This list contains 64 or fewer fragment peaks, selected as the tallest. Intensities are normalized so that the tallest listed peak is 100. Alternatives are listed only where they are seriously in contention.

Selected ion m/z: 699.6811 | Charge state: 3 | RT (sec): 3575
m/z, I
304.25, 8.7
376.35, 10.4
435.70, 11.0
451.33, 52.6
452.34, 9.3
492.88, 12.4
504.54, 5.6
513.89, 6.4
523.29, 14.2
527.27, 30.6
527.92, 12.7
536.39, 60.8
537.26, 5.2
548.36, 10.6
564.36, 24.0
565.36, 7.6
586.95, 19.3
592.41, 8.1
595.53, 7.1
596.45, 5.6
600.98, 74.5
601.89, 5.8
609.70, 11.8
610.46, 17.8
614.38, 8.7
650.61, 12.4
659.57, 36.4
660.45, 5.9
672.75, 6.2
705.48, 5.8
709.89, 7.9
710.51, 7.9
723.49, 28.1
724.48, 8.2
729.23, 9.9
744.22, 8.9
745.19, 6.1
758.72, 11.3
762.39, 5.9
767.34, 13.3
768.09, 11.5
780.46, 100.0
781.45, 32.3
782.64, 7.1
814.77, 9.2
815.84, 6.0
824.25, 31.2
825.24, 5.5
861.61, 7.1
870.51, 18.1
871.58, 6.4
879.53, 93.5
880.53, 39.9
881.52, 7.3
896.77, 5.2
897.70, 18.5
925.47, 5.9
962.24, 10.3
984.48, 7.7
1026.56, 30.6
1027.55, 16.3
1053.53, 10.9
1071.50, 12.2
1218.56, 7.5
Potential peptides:
  (itraq8)-AM(ox)SIM(ox)NSFVTDIFER | 99%
PTMs: an iTRAQ 8-plex tag on the N-terminus, oxidation on M2 and oxidation on M5
Chemical formula: C84[13C]7H145N22[15N]O29S2
Calculated mass: 2096.0225 Da
Precursor mass error: -0.5 ppm
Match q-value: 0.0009
Source protein: Histone H2B type 1-A (H2bc1, Q00729)
Measured neutral mass: 2096.021 Da
Interpreted peaks:
304.25 → y2+
376.35 → b1+
451.33 → y3+
452.34 → y3+ M+1
492.88 → b6++
513.89 → y8++
523.29 → b2+
527.27 → b7-H2O++
536.39 → b7++
548.36 → y9-H2O++
564.36 → y4+
565.36 → y4+ M+1
592.41 → b3-H2O+
600.98 → b8-H2O++
610.46 → b3+
614.38 → y10++
650.61 → b9-H2O++
659.57 → b9++
705.48 → b4-H2O+
709.89 → b10++
723.49 → b4+
724.48 → b4+ M+1
758.72 → b11-H2O++
762.39 → y6-H2O+
767.34 → b11++
780.46 → y6+
781.45 → y6+ M+1
824.25 → b12++
870.51 → b5+
871.58 → b5+ M+1
879.53 → y7+
880.53 → y7+ M+1
897.70 → b13++
962.24 → b14++
984.48 → b6+
1026.56 → y8+
1027.55 → y8+ M+1
1053.53 → b7-H2O+
1071.50 → b7+
1218.56 → b8+

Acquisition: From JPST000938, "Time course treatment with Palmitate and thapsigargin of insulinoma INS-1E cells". Species sampled: Rattus rattus. The sample: material: INS-1E insulinoma cells; strain: INS-1E. The digest was prepared with trypsin. For these measurements the instrument was LTQ Orbitrap Velos and fragmentation was done by CID. The fragment scans are low resolution (about ±0.5 m/z).